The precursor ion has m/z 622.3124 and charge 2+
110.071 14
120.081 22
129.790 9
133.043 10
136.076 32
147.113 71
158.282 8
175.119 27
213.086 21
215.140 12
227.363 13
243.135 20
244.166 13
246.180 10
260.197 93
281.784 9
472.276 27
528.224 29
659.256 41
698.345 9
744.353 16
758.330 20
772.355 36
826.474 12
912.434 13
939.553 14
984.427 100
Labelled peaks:
* 147.113 = y(1)
* 213.086 = internal PD
* 260.197 = y(2)
* 472.276 = y(4)
* 528.224 = b(4)
* 659.256 = b(5)
* 744.353 = a(6)
* 772.355 = b(6)
* 984.427 = b(8)
Peptide: C[+39.9949]RLDMIPDLK
Chance of being right: 70%
Not ruled out: something unlisted (prob. 30%)
Precursor neutral mass: 1242.610 Da

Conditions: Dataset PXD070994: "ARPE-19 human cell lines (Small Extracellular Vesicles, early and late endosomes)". This sample is of Homo sapiens origin. Conditions of this sample: strain: ARPE-19; material: late endosomes; genotype: wild type. Protein cleavage by trypsin. Analysis was carried out on Q Exactive HF.